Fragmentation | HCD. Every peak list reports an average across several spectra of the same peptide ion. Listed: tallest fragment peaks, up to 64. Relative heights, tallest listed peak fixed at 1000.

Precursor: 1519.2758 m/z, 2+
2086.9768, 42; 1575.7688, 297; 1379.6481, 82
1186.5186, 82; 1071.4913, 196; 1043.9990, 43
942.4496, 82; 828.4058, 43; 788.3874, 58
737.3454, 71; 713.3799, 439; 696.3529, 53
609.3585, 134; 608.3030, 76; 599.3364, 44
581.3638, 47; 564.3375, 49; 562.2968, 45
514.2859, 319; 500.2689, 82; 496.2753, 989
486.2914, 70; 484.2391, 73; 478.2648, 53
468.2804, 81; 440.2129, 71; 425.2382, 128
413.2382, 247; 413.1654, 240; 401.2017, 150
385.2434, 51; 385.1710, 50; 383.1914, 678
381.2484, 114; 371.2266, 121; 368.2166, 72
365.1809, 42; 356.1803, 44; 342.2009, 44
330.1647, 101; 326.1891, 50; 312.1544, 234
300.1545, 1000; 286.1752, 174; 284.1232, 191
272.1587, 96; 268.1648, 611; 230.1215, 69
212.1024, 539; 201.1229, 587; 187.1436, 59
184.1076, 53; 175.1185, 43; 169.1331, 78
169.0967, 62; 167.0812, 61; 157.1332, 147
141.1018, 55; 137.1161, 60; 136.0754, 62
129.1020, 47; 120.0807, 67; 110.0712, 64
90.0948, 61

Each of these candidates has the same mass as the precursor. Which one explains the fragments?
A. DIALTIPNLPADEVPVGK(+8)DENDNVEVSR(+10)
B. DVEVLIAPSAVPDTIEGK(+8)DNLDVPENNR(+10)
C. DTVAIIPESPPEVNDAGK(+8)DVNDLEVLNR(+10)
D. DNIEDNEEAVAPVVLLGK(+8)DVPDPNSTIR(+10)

Option A: DIALTIPNLPADEVPVGK(+8)DENDNVEVSR(+10). Match counts for b and y ions: 17 for A, 0 for B, 3 for C and 1 for D.

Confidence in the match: almost certain, 99%
Fragment assignments:
141.1018,int PA-CO
169.0967,int PA
184.1076,int PN-CO
201.1229,a2
212.1024,int PN
268.1648,int ALT-H2O
272.1587,y2
284.1232,int PAD
286.1752,int ALT
300.1545,b3
371.2266,y3
385.2434,a4
413.1654,int PADE
413.2382,b4
425.2382,int EVPV
486.2914,a5
496.2753,b5-H2O
500.2689,y4
514.2859,b5
599.3364,y5
608.3030,int PNLPAD
609.3585,b6-H2O
696.3529,y6-NH3
713.3799,y6
788.3874,y14++
828.4058,y7
942.4496,y8
1043.9990,y19++
1071.4913,y9
1186.5186,y10
1379.6481,y12
1575.7688,y14
2086.9768,y19